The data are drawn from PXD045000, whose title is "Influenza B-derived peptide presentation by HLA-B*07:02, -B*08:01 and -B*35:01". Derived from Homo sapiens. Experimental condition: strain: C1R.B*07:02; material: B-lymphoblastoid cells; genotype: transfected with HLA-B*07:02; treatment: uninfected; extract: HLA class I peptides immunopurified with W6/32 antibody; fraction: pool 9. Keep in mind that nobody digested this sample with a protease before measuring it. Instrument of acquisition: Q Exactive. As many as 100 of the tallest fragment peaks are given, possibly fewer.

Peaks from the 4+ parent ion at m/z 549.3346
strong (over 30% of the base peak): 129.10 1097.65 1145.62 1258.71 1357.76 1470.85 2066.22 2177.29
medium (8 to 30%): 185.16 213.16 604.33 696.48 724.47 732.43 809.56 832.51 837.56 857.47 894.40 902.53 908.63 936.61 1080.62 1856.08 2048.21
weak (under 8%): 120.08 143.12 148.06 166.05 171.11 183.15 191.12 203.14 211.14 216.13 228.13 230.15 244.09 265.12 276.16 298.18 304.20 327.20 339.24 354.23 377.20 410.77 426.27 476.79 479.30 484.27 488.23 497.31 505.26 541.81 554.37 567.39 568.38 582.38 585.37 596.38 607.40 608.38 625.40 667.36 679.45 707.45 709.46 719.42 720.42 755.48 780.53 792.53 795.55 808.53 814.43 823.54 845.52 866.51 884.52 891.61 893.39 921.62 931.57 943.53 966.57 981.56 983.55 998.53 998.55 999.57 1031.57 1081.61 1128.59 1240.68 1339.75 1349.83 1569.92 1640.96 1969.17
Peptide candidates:
  KPISKAVIVLNEGIKVQTKE (high, 99%)
Precursor error: -0.2 ppm; Bond coverage: 19 of 19; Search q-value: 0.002; Source protein: Carboxypeptidase D (CPD, O75976); Position in protein: 1225-1244; Taxon: Homo sapiens; Neutral mass: 2193.309 Da; Residues the ladder does not order: none
Annotated peaks: AV-CO internal = 143.12, y1+ = 148.06, AV internal = 171.11, PI-CO internal = 183.15, VI-CO internal = 185.16, PI internal = 211.14, VI internal = 213.16, SK internal = 216.13, LN internal = 228.13, TK internal = 230.15, NE internal = 244.09, y2+ = 276.16, PIS internal = 298.18, b6-H2O++ = 304.20, VLN internal = 327.20, b3+ = 339.24, b7-NH3++ = 354.23, y3+ = 377.20, b8-NH3++ = 410.77, b4+ = 426.27, y4-NH3+ = 488.23, PISKA internal = 497.31, y4+ = 505.26, b5+ = 554.37, b11++ = 582.38, PISKAV internal = 596.38, y5+ = 604.33, b6-H2O+ = 607.40, b6-NH3+ = 608.38, b6+ = 625.40, a7+ = 696.48, b7-NH3+ = 707.45, b7+ = 724.47, y6+ = 732.43, a8+ = 809.56, b8+ = 837.56, y7+ = 845.52, y8-H2O+ = 884.52, y8+ = 902.53, y9+ = 1031.57, y10-NH3+ = 1128.59, y10+ = 1145.62, y11-H2O+ = 1240.68, y11+ = 1258.71, y12-H2O+ = 1339.75, b13+ = 1349.83, y12+ = 1357.76, y13+ = 1470.85, y14+ = 1569.92, y15+ = 1640.96, y17+ = 1856.08, y18+ = 1969.17, y19-H2O+ = 2048.21, y19+ = 2066.22